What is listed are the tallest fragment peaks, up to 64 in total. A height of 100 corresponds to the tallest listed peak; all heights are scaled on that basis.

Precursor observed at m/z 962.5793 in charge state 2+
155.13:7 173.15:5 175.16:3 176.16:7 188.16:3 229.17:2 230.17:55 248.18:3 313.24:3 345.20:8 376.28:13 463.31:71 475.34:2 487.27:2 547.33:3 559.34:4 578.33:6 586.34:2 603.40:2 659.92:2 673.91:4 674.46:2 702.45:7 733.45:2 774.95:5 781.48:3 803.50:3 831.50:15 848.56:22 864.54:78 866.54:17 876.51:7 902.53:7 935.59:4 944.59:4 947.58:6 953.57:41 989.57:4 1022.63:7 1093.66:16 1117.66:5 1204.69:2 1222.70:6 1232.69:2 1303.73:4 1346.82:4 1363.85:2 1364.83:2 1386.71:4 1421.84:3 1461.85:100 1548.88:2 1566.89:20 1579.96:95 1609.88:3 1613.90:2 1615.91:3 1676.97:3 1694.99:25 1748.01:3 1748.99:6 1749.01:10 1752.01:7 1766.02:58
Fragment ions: 230.17 [intact tag]; 345.20 [b1]; 376.28 [y1]; 463.31 [y2]; 547.33 [y6^2]; 578.33 [y3]; 673.91 [b6^2]; 674.46 [a2]; 702.45 [b2]; 774.95 [b8^2]; 781.48 [y8-H2O^2]; 803.50 [a3]; 831.50 [b3]; 902.53 [b4]; 935.59 [y4]; 953.57 [p-H2O^2]; 989.57 [b5]; 1022.63 [y5]; 1093.66 [y6]; 1204.69 [y7-H2O]; 1222.70 [y7]; 1346.82 [b6]; 1461.85 [b7]; 1548.88 [b8]; 1579.96 [y8]
Candidates:
- [TMT6plex]-DK[TMT6plex]EASK[TMT6plex]DSK[TMT6plex] [confident, 99%]
Modifications: a TMT 6/10/11-plex tag on the N-terminus, a TMT 6/10/11-plex tag on K2, a TMT 6/10/11-plex tag on K6 and a TMT 6/10/11-plex tag on K9 | Chemical formula: C72[13C]16H150N16[15N]4O26 | Monoisotopic mass: 1923.1448 Da | Error: -0.4 ppm | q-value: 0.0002 | Residues whose order the peaks leave open: none

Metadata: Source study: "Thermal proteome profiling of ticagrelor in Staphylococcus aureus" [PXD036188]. The sample was prepared from Staphylococcus aureus. Cells or lysate treated with ticagrelor doses, heated across a temperature range; soluble protein collected, processed by modified SP3, trypsin-digested, TMT-labelled, analysed by shotgun LC-MS/MS on a Q Exactive Orbitrap. Experimental condition: tmt mix: ticagrelor doses and temperatures (2D thermal proteome profiling). For digestion, trypsin was used. Note that the instrument was Q Exactive.